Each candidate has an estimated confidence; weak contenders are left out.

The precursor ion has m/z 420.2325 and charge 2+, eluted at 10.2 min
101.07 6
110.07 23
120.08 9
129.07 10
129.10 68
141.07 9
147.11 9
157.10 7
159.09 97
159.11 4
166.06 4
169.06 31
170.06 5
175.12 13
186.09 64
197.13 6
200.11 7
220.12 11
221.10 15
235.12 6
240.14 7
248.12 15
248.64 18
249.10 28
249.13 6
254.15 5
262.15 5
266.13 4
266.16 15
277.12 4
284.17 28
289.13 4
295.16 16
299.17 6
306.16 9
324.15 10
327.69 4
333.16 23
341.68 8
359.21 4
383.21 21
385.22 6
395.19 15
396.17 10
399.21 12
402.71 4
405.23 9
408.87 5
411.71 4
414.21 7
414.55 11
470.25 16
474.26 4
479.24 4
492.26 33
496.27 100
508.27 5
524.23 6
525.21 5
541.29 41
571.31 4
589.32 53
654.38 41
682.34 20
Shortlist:
  GQIAWHK (confidence 0.98)
Intensity explained: 46%
Bonds covered: 5 of 6
Order taken from the database: G1-Q2
Marked peaks:
101.07 6 immonium Q
110.07 23 immonium H
120.08 9 unassigned
129.07 10 unassigned
129.10 68 y1-H2O
141.07 9 unassigned
147.11 9 y1
157.10 7 unassigned
159.09 97 immonium W
159.11 4 unassigned
166.06 4 unassigned
169.06 31 b2-NH3
170.06 5 unassigned
175.12 13 unassigned
186.09 64 b2
197.13 6 unassigned
200.11 7 unassigned
220.12 11 unassigned
221.10 15 unassigned
235.12 6 unassigned
240.14 7 unassigned
248.12 15 unassigned
248.64 18 unassigned
249.10 28 unassigned
249.13 6 unassigned
254.15 5 unassigned
262.15 5 unassigned
266.13 4 unassigned
266.16 15 y2-H2O
277.12 4 unassigned
284.17 28 y2
289.13 4 unassigned
295.16 16 unassigned
299.17 6 b3
306.16 9 unassigned
324.15 10 unassigned
327.69 4 y5²⁺
333.16 23 unassigned
341.68 8 unassigned
359.21 4 unassigned
383.21 21 y6-NH3²⁺
385.22 6 unassigned
395.19 15 int AWH
396.17 10 unassigned
399.21 12 unassigned
402.71 4 unassigned
405.23 9 unassigned
408.87 5 unassigned
411.71 4 unassigned
414.21 7 unassigned
414.55 11 unassigned
470.25 16 y3
474.26 4 unassigned
479.24 4 unassigned
492.26 33 unassigned
496.27 100 unassigned
508.27 5 int IAWH
524.23 6 unassigned
525.21 5 unassigned
541.29 41 y4
571.31 4 unassigned
589.32 53 unassigned
654.38 41 y5
682.34 20 unassigned

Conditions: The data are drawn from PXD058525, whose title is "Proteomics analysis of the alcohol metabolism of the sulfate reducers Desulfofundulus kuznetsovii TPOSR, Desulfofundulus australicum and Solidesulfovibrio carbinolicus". Digestion was done with trypsin. These are HCD spectra acquired on Orbitrap Exploris 480.